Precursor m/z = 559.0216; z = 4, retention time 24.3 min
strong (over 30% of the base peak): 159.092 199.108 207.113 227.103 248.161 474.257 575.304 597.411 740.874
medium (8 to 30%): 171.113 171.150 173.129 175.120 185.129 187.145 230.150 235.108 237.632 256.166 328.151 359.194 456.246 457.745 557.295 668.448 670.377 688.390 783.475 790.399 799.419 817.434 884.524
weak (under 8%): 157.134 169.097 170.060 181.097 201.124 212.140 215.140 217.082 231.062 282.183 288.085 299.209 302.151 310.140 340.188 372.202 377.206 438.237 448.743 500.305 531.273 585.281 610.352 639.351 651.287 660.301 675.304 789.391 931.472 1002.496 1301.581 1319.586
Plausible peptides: {"KGWKQWMDDGSPELTPETK": "99%"}
Theoretical neutral mass: 2232.0521 Da | Error: +2.3 ppm | Bonds covered: 9 of 18 | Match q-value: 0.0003 | Order not shown by the fragments: K1-W3, Q5-S11, T18-K19
Annotated peaks:
mz,ion
159.092,imm(W)
169.097,b2-NH3
171.113,int TP-CO
181.097,int TP-H2O
187.145,int LT-CO
199.108,int TP
215.140,int LT
227.103,int PE
230.150,y2-H2O
231.062,int DD
237.632,y4 2+
248.161,y2
288.085,int DDG
310.140,int TPE-H2O
328.151,int TPE
340.188,int PEL
359.194,y3-H2O
372.202,b3
377.206,y3
448.743,y8-H2O 2+
456.246,y4-H2O
457.745,y8 2+
474.257,y4
500.305,b4
557.295,y5-H2O
575.304,y5
610.352,b5-H2O
651.287,b11-H2O 2+
660.301,b11 2+
670.377,y6-H2O
688.390,y6
799.419,y7-H2O
817.434,y7
1301.581,b11-H2O
1319.586,b11

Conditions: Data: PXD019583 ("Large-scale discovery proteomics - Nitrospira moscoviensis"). The biological source of the sample is Nitrospira moscoviensis. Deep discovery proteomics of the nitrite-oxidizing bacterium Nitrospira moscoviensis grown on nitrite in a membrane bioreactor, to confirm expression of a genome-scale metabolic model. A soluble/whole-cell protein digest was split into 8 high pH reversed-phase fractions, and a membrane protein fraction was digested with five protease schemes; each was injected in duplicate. Recorded for this sample: strain: M-1; genome: NZ_CP011801.1; material: cells; medium: NOB mineral salts medium with nitrite; setting: membrane bioreactor, steady state; extract: membrane protein fraction (DDM solubilised). The protein sample was treated with trypsin for digestion. Instrument of acquisition: Q Exactive.